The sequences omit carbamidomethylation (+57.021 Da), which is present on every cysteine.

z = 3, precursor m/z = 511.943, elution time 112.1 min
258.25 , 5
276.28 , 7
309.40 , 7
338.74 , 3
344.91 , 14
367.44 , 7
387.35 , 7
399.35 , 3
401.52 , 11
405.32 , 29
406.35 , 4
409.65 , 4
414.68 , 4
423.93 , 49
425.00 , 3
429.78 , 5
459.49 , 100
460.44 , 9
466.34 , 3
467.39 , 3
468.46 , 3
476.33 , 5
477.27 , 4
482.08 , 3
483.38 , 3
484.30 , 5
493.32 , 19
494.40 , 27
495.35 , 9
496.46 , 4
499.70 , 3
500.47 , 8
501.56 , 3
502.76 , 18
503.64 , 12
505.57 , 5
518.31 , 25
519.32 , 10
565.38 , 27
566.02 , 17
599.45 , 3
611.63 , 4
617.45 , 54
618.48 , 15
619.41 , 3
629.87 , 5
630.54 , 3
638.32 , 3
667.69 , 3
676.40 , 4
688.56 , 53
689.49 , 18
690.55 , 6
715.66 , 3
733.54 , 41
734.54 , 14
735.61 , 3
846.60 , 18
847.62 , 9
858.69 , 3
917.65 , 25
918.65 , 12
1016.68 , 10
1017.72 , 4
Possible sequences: {"IQAAEYGLAVLEEK": "firm, 99%"}
Modified residues: none
Elemental formula: C69H112N16O23
Backbone bonds with an ion: 8 of 13
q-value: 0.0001
From protein: Protein bicaudal D homolog 2 (BICD2, Q8TD16)
Protein positions: 41-54
Precursor neutral mass: 1532.807 Da
Assignments: 258.25 -> y2-H2O, 276.28 -> y2, 344.91 -> y6^2, 387.35 -> y3-H2O, 401.52 -> y7^2, 405.32 -> y3, 406.35 -> y3 13C, 423.93 -> b8^2, 459.49 -> b9^2, 518.31 -> y4, 519.32 -> y4 13C, 565.38 -> b11^2, 599.45 -> y5-H2O, 611.63 -> y11^2, 617.45 -> y5, 618.48 -> y5 13C, 676.40 -> b6, 688.56 -> y6, 689.49 -> y6 13C, 733.54 -> b7, 734.54 -> b7 13C, 846.60 -> b8, 847.62 -> b8 13C, 858.69 -> y8, 917.65 -> b9, 918.65 -> b9 13C, 1016.68 -> b10, 1017.72 -> b10 13C

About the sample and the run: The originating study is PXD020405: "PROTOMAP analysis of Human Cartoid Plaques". This one is from Homo sapiens. The sample: material: carotid atherosclerotic plaque tissue; clinical group: carotid atherosclerosis; method: SDS-PAGE in-gel tryptic digest, label-free LC-MS/MS; fraction: gel band 5. Protease used: trypsin. Ions fragmented via CID. Fragment tolerance: 0.5 m/z.